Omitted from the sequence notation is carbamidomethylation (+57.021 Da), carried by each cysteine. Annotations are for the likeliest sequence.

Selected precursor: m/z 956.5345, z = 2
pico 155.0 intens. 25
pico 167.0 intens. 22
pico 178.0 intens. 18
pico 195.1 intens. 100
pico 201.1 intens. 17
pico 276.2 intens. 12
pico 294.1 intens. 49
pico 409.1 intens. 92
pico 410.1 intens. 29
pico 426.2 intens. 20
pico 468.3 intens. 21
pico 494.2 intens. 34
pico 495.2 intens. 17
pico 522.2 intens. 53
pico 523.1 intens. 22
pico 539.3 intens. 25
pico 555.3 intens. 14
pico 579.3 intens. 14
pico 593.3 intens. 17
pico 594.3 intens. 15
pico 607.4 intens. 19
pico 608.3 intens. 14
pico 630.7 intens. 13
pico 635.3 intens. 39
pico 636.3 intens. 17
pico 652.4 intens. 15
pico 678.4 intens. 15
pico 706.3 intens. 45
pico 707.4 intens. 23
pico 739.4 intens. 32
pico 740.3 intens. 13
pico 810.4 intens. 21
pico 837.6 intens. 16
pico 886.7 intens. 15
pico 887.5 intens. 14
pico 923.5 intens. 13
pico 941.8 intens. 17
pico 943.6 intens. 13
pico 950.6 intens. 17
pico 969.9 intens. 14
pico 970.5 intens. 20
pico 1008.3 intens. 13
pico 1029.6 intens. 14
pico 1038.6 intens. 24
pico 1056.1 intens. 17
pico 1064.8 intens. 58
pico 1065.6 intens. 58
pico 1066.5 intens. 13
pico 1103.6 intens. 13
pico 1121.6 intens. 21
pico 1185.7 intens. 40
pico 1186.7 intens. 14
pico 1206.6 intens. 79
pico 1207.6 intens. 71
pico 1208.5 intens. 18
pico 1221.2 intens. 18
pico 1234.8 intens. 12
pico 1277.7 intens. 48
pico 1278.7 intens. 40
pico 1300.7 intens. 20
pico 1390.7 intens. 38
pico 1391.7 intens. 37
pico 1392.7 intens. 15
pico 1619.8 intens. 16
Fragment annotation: b2+ (195.1); b4+ (409.1); y11+ (1206.6); y11+ isotope (1207.6); b5+ (522.2); b3+ (294.1); y12+ (1277.7); b7+ (706.3); y12+ isotope (1278.7); b6+ (635.3); y13+ (1390.7); y13+ isotope (1391.7); a5+ (494.2); b4+ isotope (410.1); y5+ (539.3); y1+ (155.0); b7+ isotope (707.4); b5+ isotope (523.1); a2+ (167.0); y15++ (810.4); y4+ (468.3); a6+ (607.4); b2-NH3+ (178.0); b6+ isotope (636.3); a7+ (678.4); y6+ (652.4); y10++ (555.3); a11+ (1103.6); b3-H2O+ (276.2)
Suggested sequence: GHVDILAPTVQELAALEK[Label:13C(6)15N(2)]
P(correct): 99%
Elemental formula: C79[13C]6H142N20[15N]2O27 | Calculated monoisotopic mass: 1911.0557 Da | Bonds covered: 11 of 17 | Protein match: ATP-dependent RNA helicase DDX1 (DDX1, Q92499) | Species: Homo sapiens | Observed mass: 1911.054 Da

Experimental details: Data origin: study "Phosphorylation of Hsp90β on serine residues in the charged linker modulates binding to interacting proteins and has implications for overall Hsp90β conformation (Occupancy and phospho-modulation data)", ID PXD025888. The sample originates from Homo sapiens. Which instrument? Orbitrap Fusion. Fragment tolerance: 0.5 m/z.